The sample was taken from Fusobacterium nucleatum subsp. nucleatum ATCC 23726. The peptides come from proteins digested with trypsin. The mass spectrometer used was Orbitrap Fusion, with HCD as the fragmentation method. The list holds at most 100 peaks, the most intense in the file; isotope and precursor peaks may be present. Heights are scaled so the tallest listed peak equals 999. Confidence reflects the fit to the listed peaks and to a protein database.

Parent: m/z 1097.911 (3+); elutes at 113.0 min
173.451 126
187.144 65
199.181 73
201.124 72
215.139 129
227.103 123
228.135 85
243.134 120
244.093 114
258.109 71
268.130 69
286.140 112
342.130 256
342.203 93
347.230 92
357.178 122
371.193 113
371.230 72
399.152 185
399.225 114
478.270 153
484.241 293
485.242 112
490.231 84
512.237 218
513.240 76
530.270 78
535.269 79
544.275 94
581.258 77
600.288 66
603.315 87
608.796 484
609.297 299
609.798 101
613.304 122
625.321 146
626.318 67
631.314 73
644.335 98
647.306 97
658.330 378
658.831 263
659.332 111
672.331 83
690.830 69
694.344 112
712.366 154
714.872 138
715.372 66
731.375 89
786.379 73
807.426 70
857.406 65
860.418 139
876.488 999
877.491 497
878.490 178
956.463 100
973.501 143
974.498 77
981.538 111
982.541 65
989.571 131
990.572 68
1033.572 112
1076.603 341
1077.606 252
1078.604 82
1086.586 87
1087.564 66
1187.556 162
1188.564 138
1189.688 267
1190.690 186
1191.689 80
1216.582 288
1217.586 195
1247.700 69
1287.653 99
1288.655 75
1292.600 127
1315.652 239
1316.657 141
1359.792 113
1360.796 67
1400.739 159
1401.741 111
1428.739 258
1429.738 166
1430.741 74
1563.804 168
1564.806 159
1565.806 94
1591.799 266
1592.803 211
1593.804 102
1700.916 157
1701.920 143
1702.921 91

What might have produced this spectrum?
KREEENSTLEVIYPEDGIISIPSTIMTVK - very strong, 99%

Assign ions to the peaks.
y3 347.230, y4 478.270, y8 876.488, y9 989.571, y10 1076.603, y11 1189.688, y13 1359.792, y16 1700.916, b5 672.331, b6 786.379, b9++ 544.275, b10 1216.582, b10++ 608.796, b11 1315.652, b11++ 658.330, b12 1428.739, b12++ 714.872, b13 1591.799, b9-H2O++ 535.269, b10-NH3++ 600.288, a5 644.335, a11 1287.653, a12 1400.739, a13 1563.804, TL-CO internal 187.144, IS internal 201.124, TL internal 215.139, PE internal 227.103, LE internal 243.134, EN internal 244.093, DGI internal 286.140, PED internal 342.130, LEV internal 342.203, GIIS internal 371.230, PEDG internal 399.152, DGII internal 399.225, PEDGI internal 512.237, PSTIM internal 530.270, PEDGII internal 625.321, PSTIMT internal 631.314, PEDGI internal isotope 513.240, b10++ isotope 609.297, b10++ 2nd isotope 609.798, b11++ isotope 658.831, b11++ 2nd isotope 659.332, b12++ isotope 715.372, y8 isotope 877.491, y8 2nd isotope 878.490, y9 isotope 990.572, y10 isotope 1077.606, y10 2nd isotope 1078.604, y11 isotope 1190.690, y11 2nd isotope 1191.689, b10 isotope 1217.586, a11 isotope 1288.655, b11 isotope 1316.657, y13 isotope 1360.796, a12 isotope 1401.741, b12 isotope 1429.738, b12 2nd isotope 1430.741, a13 isotope 1564.806, a13 2nd isotope 1565.806, b13 isotope 1592.803, b13 2nd isotope 1593.804, y16 isotope 1701.920, y16 2nd isotope 1702.921